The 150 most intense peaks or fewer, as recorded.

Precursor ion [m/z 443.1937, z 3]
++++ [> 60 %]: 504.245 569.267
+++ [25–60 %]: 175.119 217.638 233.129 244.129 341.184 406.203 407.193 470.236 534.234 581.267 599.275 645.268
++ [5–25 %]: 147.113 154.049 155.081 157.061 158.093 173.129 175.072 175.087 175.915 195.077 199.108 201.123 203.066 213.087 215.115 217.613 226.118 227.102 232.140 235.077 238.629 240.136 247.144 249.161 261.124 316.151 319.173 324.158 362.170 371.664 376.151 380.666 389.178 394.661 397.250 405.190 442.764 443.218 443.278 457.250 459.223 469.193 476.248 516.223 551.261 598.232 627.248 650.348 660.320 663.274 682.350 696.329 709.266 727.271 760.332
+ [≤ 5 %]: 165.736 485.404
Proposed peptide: KDPYPEEM(+15.99)M(+15.99)R
Probability: 99%
Mods: oxidation on M8 and oxidation on M9 | Elemental formula: C55H86N14O20S2 | Theoretical neutral mass: 1326.5584 Da | Source protein: Tight junction protein 1 (TJP1, Q07157) | Organism: Homo sapiens
Ion assignments: b4 at 504.245; b2 at 244.129; y4-CH4SO at 534.234; y1 at 175.119; b3 at 341.184; b2-NH3 at 227.102; y5-CH4SO at 663.274; y4 at 598.232; b2-H2O at 226.118; y3-CH4SO at 405.190; y3 at 469.193; y5 at 727.271; y5-H2O at 709.266; int(DPY) at 376.151; y6-CH4SO at 760.332; y1-NH3 at 158.093; a4 at 476.248; b3-NH3 at 324.158

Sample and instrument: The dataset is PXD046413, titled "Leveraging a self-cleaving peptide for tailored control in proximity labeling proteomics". Source organism: Homo sapiens. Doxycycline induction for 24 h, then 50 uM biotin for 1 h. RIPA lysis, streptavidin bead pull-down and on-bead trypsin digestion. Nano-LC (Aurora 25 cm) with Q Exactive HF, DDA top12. Sample details: material: cells; extract: streptavidin pull-down of biotinylated proteins. Protease for the digest: trypsin. The peptides were measured on Q Exactive HF. Note that fragments of known charge are reported as if singly charged.